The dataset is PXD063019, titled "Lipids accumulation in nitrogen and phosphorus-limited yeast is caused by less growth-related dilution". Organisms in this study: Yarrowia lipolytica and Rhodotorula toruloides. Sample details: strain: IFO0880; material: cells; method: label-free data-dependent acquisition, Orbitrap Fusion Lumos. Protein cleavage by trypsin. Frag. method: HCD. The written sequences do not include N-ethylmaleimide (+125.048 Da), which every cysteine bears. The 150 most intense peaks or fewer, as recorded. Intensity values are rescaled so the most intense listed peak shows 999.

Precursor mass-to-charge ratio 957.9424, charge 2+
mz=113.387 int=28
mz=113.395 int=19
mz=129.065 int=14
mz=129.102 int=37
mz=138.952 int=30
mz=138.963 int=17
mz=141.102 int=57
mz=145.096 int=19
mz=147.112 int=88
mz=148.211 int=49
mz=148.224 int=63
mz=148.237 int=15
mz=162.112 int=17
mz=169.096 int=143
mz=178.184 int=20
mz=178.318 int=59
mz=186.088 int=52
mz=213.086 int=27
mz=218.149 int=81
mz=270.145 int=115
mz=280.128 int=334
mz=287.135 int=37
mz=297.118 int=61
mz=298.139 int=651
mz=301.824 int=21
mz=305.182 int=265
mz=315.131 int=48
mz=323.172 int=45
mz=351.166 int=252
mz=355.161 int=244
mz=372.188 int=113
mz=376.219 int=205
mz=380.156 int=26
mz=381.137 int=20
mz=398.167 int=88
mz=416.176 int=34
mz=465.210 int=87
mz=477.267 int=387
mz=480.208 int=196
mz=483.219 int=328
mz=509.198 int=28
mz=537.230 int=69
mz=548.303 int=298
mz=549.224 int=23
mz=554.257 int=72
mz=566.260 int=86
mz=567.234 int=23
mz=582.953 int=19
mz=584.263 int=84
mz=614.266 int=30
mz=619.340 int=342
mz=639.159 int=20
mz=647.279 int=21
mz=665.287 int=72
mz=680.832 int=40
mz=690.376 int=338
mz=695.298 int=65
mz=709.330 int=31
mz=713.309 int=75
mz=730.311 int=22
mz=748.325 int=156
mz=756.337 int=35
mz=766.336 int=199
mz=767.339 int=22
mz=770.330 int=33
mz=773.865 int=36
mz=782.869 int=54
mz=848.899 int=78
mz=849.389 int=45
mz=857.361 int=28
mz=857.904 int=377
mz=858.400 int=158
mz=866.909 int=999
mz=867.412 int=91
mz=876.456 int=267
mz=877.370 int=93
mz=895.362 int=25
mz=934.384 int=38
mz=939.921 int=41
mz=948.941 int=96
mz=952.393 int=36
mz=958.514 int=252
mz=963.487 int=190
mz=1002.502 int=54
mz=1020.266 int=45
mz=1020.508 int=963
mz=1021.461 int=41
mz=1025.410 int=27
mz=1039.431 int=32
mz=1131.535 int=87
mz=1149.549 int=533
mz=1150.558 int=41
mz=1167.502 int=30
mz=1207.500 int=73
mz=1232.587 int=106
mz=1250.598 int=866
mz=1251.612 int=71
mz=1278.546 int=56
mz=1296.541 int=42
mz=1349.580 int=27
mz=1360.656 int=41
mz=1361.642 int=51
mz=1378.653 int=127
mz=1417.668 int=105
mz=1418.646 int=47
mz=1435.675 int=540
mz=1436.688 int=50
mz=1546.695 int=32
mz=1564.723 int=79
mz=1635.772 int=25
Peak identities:
147.112  y(1)
218.149  y(2)
305.182  y(3)
376.219  y(4)
477.267  y(5)
548.303  y(6)
619.340  y(7)
690.376  y(8)
876.456  y(9)
963.487  y(10)
1020.508  y(11)
1149.549  y(12)
1250.598  y(13)
1378.653  y(14)
1435.675  y(15)
1564.723  y(16)
782.869  y(16)²⁺
866.909  y(18)²⁺
280.128  b(3)
351.166  b(4)
480.208  b(5)
537.230  b(6)
665.287  b(7)
766.336  b(8)
952.393  b(10)
1039.431  b(11)
1296.541  b(13)
129.102  y(1)-H2O
1002.502  y(11)-H2O
1131.535  y(12)-H2O
1232.587  y(13)-H2O
1360.656  y(14)-H2O
1361.642  y(14)-NH3
680.832  y(14)-H2O²⁺
1417.668  y(15)-H2O
1418.646  y(15)-NH3
773.865  y(16)-H2O²⁺
857.904  y(18)-H2O²⁺
647.279  b(7)-H2O
748.325  b(8)-H2O
877.370  b(9)-H2O
934.384  b(10)-H2O
1207.500  b(12)-H2O
1278.546  b(13)-H2O
1349.580  b(14)-H2O
323.172  a(4)
948.941  prec-H2O²⁺
141.102  AP-CO internal
169.096  AP internal
186.088  GQ internal
287.135  GQT internal
297.118  EGQ-H2O internal
298.139  PAE internal
315.131  EGQ internal
355.161  PAEG internal
416.176  EGQT internal
483.219  PAEGQ internal
584.263  PAEGQT internal
767.339  b(8) 13C
858.400  y(18)-H2O²⁺ 13C
867.412  y(18)²⁺ 13C
1150.558  y(12) 13C
1251.612  y(13) 13C
1436.688  y(15) 13C
ID: [Gln->pyro-Glu]-QAPAEGQTEGSWAAATASAK - 99%
Error: -2.8 ppm
Matched intensity: 85%
Bonds covered: 18 of 19